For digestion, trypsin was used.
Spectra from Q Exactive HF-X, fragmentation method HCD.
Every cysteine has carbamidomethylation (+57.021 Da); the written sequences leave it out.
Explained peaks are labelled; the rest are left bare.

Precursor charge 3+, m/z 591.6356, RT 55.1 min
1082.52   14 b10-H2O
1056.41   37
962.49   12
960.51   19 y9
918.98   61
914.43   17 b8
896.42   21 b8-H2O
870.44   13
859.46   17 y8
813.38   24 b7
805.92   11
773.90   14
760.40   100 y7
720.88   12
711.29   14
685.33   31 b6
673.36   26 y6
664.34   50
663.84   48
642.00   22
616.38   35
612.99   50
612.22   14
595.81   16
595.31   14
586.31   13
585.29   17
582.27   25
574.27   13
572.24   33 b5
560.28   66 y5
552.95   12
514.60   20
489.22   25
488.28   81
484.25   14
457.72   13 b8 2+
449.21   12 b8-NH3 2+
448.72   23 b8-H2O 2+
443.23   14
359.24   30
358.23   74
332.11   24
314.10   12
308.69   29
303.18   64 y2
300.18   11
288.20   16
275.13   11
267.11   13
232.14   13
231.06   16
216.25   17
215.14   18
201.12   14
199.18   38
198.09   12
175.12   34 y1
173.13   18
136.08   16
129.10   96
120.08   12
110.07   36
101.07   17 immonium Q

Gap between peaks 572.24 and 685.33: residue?
Observed 113.09, residue mass 113.08, matched to leucine or isoleucine (L/I).

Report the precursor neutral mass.
Using (m/z − 1.00728) × 3, the mass is 1771.885 Da.

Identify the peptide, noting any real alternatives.
DRDGQLQTVSLAADQR - 99%
Probably co-isolated: DDTLHETEDVKEAIR/3 at m/z 590.96, with b2 231.06, y2 288.20, b3 332.11, y3 359.24, y4 488.28, y5 616.38, b6 711.29, b9 1056.41